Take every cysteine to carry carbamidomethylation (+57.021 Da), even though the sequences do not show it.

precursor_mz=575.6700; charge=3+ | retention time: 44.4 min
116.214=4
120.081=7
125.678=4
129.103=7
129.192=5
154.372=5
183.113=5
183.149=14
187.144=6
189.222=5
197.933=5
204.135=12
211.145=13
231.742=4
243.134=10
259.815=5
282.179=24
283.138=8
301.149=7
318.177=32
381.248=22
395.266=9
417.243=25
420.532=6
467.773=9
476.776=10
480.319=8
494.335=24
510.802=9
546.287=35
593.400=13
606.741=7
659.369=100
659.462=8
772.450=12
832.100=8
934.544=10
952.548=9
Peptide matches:
1. LPLAVVGSNTIIEVNGK as its M+1 isotope - high, 90%
Elemental formula: C77H134N20O24; Matched intensity: 76%; Backbone bonds with an ion: 10 of 16; From protein: Septin-7 (SEPTIN7, Q16181); Organism: Homo sapiens; Precursor neutral mass: 1723.988 Da (M+1 peak); Order not shown by the fragments: L1-P2, L3-A4, G7-T10, G16-K17
Explained peaks: 659.37: y6, 546.29: y5, 318.18: y3, 417.24: y4, 494.34: b5, 282.18: internal PLA, 381.25: internal PLAV, 183.15: a2, 593.40: b6, 211.15: b2, 204.14: y2, 772.45: y7, 934.54: b10-18, 243.13: internal IE, 952.55: b10, 395.27: b4, 480.32: internal PLAVV, 301.15: y3-17, 129.10: y1-18

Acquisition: Taxon: Homo sapiens. Digested with trypsin. Fragmentation = HCD.